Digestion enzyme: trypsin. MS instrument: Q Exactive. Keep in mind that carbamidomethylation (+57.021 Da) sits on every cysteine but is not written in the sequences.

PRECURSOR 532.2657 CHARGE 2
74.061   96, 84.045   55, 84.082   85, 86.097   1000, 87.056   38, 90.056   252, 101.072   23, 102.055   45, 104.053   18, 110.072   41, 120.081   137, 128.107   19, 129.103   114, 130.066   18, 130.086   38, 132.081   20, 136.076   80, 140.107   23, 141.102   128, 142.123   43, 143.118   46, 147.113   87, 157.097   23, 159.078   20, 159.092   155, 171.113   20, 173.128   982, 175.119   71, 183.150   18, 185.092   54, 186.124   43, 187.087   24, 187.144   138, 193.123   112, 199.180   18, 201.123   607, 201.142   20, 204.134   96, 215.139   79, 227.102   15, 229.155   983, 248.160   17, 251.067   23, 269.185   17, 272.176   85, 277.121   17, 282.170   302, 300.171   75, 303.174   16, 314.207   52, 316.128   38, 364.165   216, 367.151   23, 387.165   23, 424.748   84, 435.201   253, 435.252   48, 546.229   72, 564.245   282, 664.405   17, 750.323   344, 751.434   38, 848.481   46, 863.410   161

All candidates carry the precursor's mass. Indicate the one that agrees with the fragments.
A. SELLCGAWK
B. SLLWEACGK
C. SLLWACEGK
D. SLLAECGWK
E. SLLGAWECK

The peptide is SLLWEACGK (B).

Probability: 99%
Fragment annotation:
| m/z | ion |
|---|---|
| 84.045 | immonium E-18 |
| 84.082 | immonium K-17 |
| 86.097 | immonium L/I |
| 102.055 | immonium E |
| 129.103 | y1-18 |
| 130.086 | y1-17 |
| 147.113 | y1 |
| 159.092 | immonium W |
| 173.128 | a2 |
| 186.124 | y2-18 |
| 201.123 | b2 |
| 204.134 | y2 |
| 272.176 | internal-LW-28 |
| 300.171 | internal-LW |
| 314.207 | b3 |
| 316.128 | internal-WE |
| 364.165 | y3 |
| 367.151 | y6-17^2+ |
| 387.165 | internal-WEA |
| 435.201 | y4 |
| 546.229 | y5-18 |
| 564.245 | y5 |
| 750.323 | y6 |
| 863.410 | y7 |